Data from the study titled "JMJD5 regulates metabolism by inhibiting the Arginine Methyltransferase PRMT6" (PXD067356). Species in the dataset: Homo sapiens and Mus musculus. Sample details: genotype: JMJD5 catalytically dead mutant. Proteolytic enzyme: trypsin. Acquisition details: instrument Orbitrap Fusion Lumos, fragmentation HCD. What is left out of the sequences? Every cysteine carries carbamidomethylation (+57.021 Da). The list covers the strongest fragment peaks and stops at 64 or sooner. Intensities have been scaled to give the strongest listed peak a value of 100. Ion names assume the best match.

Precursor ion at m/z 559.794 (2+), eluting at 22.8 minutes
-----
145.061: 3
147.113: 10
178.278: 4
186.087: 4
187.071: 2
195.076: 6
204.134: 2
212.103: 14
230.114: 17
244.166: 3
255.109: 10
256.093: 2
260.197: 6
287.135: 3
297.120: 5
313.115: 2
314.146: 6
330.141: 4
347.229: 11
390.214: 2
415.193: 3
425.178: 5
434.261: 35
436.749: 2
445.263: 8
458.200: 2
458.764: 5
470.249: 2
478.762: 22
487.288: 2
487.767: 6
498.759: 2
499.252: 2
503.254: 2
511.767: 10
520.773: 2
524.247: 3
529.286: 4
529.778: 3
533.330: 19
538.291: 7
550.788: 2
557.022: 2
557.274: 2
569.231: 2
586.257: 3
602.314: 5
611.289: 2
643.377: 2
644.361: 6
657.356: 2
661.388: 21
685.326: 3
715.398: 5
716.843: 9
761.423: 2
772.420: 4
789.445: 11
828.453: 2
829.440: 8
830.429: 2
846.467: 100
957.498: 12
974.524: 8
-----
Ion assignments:
* 145.061 = b(1)
* 147.113 = y(1)
* 186.087 = int. QG
* 255.109 = b(2)-H2O
* 256.093 = b(2)-NH3
* 260.197 = y(2)
* 313.115 = b(3)-NH3
* 314.146 = int. QGQ
* 330.141 = b(3)
* 347.229 = y(3)
* 434.261 = y(4)
* 458.200 = b(4)
* 478.762 = y(9)-H2O^2
* 487.767 = y(9)^2
* 533.330 = y(5)
* 550.788 = precursor-H2O^2
* 569.231 = b(5)-NH3
* 586.257 = b(5)
* 643.377 = y(6)-H2O
* 644.361 = y(6)-NH3
* 661.388 = y(6)
* 685.326 = b(6)
* 772.420 = y(7)-NH3
* 789.445 = y(7)
* 828.453 = y(8)-H2O
* 829.440 = y(8)-NH3
* 846.467 = y(8)
* 957.498 = y(9)-NH3
* 974.524 = y(9)
Putative peptide: (+43.01)-TQGQQVSSLK
Est. probability: 80%
Lower-ranked matches: -
Measured neutral mass: 1117.573 Da